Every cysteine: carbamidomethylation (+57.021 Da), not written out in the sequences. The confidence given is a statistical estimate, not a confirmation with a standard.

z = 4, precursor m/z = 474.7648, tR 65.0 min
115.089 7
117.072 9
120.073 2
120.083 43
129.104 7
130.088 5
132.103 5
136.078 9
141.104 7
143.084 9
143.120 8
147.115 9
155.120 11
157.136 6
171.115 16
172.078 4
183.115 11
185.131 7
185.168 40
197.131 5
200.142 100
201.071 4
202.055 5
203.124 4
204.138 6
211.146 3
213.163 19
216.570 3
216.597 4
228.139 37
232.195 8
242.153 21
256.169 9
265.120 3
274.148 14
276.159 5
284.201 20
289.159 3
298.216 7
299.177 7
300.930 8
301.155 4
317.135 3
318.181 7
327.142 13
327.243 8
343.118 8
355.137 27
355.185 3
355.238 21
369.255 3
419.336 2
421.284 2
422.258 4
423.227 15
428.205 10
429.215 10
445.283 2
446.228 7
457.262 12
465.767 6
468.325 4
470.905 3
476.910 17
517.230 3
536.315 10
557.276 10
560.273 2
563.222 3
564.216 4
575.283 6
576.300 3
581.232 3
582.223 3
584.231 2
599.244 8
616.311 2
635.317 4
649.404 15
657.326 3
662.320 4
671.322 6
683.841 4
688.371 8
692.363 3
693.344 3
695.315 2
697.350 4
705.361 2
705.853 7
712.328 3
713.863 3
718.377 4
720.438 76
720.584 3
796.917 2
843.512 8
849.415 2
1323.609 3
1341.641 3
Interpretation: IVAALPTLEYILEQNGK, carrying an aluminium ion in place of three protons (+23.958 Da) at an undetermined site
Match confidence: possible
Other candidates: IVAALPTIEYILEQNGK, carrying an aluminium ion in place of three protons (+23.958 Da) at an undetermined site, possible
I/L variants: identical fragment masses.
Identified fragments (top candidate): 185.168 [a2], 355.238 [b4], 284.201 [b3], 213.163 [b2], 429.215 [y4-NH3], 136.078 [imm. Y], 147.115 [y1], 327.243 [a4], 599.244 [y5], 129.104 [y1-H2O], 705.853 [y12-H2O^2], 318.181 [y3], 204.138 [y2], 130.088 [y1-NH3], 301.155 [y3-NH3], 468.325 [b5], 657.326 [y11-H2O^2], 712.328 [y6], 582.223 [y5-NH3], 581.232 [y5-H2O]

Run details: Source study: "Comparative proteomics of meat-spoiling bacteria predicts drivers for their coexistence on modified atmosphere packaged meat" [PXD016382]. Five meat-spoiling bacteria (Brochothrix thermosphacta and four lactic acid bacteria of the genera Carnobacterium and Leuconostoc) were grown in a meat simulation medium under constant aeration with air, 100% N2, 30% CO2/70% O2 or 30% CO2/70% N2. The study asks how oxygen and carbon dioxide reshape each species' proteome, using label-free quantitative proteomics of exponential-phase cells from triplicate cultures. Experimental condition: material: bacterial cells; medium: meat simulation medium; time: exponential growth phase. The digest was prepared with trypsin. Recorded with HCD fragmentation (instrument: Q Exactive HF-X).